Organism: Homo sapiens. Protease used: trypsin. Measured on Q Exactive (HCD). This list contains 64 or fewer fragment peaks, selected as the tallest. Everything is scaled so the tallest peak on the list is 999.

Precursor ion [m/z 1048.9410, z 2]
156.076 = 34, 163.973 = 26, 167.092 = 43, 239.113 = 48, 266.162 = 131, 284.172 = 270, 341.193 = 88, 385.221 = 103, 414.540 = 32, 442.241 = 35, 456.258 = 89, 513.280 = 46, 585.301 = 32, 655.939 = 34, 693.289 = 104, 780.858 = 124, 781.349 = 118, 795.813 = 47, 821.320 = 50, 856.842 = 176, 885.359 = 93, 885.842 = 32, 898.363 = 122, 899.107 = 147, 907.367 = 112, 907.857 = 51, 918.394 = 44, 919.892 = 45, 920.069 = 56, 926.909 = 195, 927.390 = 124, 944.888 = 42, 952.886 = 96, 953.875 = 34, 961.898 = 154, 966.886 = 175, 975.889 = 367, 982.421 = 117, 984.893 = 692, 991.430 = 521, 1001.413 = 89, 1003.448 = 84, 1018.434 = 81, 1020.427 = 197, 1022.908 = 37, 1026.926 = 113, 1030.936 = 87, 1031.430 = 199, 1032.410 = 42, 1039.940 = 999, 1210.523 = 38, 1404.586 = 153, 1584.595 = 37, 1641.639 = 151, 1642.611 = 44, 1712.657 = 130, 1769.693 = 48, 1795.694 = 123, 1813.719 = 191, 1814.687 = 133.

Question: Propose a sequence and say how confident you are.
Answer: DEYERH(cam)NSYTC(cam)EATHK (confidence 90%)

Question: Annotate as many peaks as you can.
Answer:
1039.940  p-H2O++
991.430  y15++
975.889  b15++
284.172  y2
926.909  y14++
1813.719  b14
856.842  b13++
966.886  b15-H2O++
1404.586  y11
1641.639  b12
266.162  y2-H2O
1712.657  b13
780.858  y12++
1795.694  b14-H2O
898.363  b14-H2O++
982.421  y15-H2O++
907.367  b14++
693.289  b5
385.221  y3
1001.413  b7
456.258  y4
821.320  b12++
239.113  int. TH
918.394  y14-NH3++
1210.523  y10
585.301  y5

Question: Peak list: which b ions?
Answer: b5, b7, b12, b13, b14 and b15.

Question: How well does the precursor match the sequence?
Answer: The calculated m/z equals 1048.9400; accordingly, the error equals +1.0 ppm.